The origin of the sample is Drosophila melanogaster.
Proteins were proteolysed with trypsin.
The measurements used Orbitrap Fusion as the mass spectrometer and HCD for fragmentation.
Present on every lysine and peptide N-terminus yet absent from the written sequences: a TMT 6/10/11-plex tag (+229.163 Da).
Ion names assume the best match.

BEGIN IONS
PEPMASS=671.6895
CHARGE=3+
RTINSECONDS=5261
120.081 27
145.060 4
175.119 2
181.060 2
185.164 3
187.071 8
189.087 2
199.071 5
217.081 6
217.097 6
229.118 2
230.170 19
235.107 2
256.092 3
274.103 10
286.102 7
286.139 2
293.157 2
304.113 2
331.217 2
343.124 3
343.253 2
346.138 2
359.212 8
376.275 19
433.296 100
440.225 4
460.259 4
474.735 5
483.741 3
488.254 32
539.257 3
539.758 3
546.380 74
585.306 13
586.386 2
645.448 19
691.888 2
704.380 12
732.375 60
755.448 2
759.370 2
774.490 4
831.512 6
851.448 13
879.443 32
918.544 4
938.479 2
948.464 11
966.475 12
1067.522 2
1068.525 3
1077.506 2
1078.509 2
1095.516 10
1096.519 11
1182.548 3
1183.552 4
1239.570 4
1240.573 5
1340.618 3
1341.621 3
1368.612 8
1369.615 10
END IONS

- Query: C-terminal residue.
  K = lysine.

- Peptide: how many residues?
  Peptide length = 14 residues.

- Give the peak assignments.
    376.275 y1
  433.296 y2
  546.380 y3
  645.448 y4
  774.490 y5
  831.512 y6
  918.544 y7
  359.212 b1
  488.254 b2
  585.306 b3
  732.375 b4
  879.443 b5
  966.475 b6
  1095.516 b7
  1182.548 b8
  1239.570 b9
  1368.612 b10
  948.464 b6-H2O
  1077.506 b7-H2O
  331.217 a1
  460.259 a2
  704.380 a4
  851.448 a5
  938.479 a6
  1067.522 a7
  1340.618 a10
  145.060 internal SG
  187.071 internal GE
  189.087 internal SE-CO
  199.071 internal SE-H2O
  217.081 internal SE
  217.097 internal FS-H2O
  229.118 internal EV
  235.107 internal FS
  256.092 internal ESG-H2O
  274.103 internal ESG
  286.102 internal SES-H2O
  286.139 internal GEV
  304.113 internal SES
  120.081 immonium F
  230.170 cleaved tag
  1068.525 a7+i
  1078.509 b7-H2O+i
  1096.519 b7+i
  1183.552 b8+i
  1240.573 b9+i
  1341.621 a10+i
  1369.615 b10+i

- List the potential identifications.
  EEPFFSESGEVIGK (very high)

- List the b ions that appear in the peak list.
  b1, b2, b3, b4, b5, b6, b7, b8, b9 and b10.

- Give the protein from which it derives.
  Serine protease inhibitor 77Ba (Spn77Ba, Q0E8C8), residues 249 to 262.

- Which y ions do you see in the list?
  y1, y2, y3, y4, y5, y6 and y7.

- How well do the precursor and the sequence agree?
  The deviation from the calculated m/z of 671.6909 is -2.1 ppm.